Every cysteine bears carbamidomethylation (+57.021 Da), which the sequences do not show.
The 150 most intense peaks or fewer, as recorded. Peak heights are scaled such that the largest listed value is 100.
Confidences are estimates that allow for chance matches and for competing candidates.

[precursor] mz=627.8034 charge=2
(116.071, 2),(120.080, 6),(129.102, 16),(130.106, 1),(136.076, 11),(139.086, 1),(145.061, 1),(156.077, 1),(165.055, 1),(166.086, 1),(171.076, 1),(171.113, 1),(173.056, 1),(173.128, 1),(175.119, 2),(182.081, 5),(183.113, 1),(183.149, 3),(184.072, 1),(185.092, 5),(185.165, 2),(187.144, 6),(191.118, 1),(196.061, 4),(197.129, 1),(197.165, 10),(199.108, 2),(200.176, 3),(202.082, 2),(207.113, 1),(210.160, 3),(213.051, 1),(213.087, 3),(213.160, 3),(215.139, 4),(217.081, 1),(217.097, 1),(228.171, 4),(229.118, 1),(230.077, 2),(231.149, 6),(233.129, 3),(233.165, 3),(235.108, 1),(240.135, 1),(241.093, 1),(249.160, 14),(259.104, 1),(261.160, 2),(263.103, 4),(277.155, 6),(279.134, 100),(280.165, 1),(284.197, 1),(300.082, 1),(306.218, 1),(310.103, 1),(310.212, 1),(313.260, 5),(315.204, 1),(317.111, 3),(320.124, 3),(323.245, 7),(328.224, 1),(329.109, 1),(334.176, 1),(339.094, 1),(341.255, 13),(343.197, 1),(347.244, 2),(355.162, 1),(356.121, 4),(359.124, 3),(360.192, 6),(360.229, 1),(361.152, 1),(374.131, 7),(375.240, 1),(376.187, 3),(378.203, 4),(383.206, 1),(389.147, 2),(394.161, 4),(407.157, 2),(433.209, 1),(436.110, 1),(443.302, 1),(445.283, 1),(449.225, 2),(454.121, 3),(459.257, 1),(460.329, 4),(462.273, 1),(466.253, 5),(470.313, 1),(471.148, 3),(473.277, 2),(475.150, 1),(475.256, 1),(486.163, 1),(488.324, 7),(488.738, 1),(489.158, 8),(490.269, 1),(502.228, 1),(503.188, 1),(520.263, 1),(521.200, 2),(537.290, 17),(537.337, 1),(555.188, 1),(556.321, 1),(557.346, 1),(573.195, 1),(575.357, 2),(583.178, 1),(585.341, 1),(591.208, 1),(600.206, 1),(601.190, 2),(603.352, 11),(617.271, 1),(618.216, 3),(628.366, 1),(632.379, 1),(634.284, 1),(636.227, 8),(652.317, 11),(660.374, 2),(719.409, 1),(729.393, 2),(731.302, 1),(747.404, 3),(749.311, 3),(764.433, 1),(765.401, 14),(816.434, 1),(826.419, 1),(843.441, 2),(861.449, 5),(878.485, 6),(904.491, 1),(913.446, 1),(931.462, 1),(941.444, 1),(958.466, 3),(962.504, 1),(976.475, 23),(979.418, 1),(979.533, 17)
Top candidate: KVIFDGSNDPY 99%
Theoretical neutral mass: 1253.5928 Da
Cleavages seen: 9 of 10
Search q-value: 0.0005
Source protein: Cytotoxic granule-associated RNA binding protein tiar-1 (tiar-1, Q95QV8)
Species: Caenorhabditis elegans
Fragment annotation: 182.081 y1, 279.134 y2, 394.161 y3, 228.171 b2, 341.255 b3, 488.324 b4, 603.352 b5, 660.374 b6, 747.404 b7, 861.449 b8, 976.475 b9, 488.738 b9^2, 210.160 b2-H2O, 323.245 b3-H2O, 470.313 b4-H2O, 585.341 b5-H2O, 729.393 b7-H2O, 843.441 b8-H2O, 958.466 b9-H2O, 200.176 a2, 313.260 a3, 460.329 a4, 575.357 a5, 632.379 a6, 719.409 a7, 145.061 int GS, 173.056 int DG, 184.072 int SN-H2O, 185.092 int DP-CO, 185.165 int VI-CO, 202.082 int SN, 213.087 int DP, 213.160 int VI, 230.077 int ND, 233.165 int IF-CO, 235.108 int FD-CO, 241.093 int GSN-H2O, 259.104 int GSN, 261.160 int IF, 263.103 int FD, 317.111 int SND, 320.124 int FDG, 360.229 int VIF, 374.131 int DGSN, 376.187 int IFD, 407.157 int FDGS, 433.209 int IFDG, 475.256 int VIFD, 120.080 imm(F), 136.076 imm(Y)

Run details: Biological source: Caenorhabditis elegans. Conditions of this sample: strain: syp-4::ha(ie29); gfp::cosa-1(meIs8); genotype: HA-tagged SYP-4, GFP-tagged COSA-1; material: meiotic nuclei from germline; time: young adult (48 hours after L1); medium: peptone-enriched nematode growth medium with E. coli OP50; treatment: bait: anti-HA antibody (SYP-4::HA); extract: anti-HA immunoprecipitation, in-gel digestion. The enzyme used for digestion was chymotrypsin.